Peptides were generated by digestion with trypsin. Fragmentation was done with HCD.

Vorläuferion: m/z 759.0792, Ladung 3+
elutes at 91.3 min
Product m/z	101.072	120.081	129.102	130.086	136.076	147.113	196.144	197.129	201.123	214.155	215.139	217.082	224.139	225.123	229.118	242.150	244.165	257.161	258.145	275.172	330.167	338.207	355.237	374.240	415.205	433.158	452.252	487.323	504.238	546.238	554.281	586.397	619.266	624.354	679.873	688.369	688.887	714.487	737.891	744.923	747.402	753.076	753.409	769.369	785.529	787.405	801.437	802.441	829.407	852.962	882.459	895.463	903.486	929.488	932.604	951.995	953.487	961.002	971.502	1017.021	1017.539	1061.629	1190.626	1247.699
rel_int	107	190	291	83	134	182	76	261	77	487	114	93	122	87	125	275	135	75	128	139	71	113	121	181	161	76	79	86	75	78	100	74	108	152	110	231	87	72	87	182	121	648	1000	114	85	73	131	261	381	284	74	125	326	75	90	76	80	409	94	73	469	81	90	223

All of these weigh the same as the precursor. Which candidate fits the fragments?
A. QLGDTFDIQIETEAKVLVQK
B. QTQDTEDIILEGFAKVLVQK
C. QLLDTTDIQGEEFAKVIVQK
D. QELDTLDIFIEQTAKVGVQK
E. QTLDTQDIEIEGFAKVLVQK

Choice C, QLLDTTDIQGEEFAKVIVQK.

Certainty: 0.99
Annotated peaks: 753.409 [parent-NH3^3] | 753.076 [parent-H2O^3] | 214.155 [a2] | 1017.539 [y18^2] | 961.002 [y17^2] | 903.486 [y16^2] | 129.102 [y1-H2O] | 852.962 [y15^2] | 242.150 [b2] | 802.441 [y14^2] | 1247.699 [y11] | 120.081 [imm. F] | 147.113 [y1] | 744.923 [y13^2] | 374.240 [y3] | 624.354 [y11^2] | 275.172 [y2] | 244.165 [y4^2] | 258.145 [y2-NH3] | 229.118 [int. LD] | 224.139 [b2-H2O] | 355.237 [b3] | 769.369 [b7-H2O] | 338.207 [b3-NH3] | 679.873 [y12-NH3^2] | 101.072 [a1] | 554.281 [b5-NH3] | 217.082 [int. DT] | 225.123 [b2-NH3] | 487.323 [y4] | 785.529 [y7] | 130.086 [y1-NH3] | 1061.629 [y9] | 452.252 [b4-H2O] | 201.123 [int. LD-CO] | 433.158 [int. DTTD] | 951.995 [y17-H2O^2] | 257.161 [y2-H2O] | 882.459 [b8-H2O] | 586.397 [y5] | 714.487 [y6] | 330.167 [int. LDT]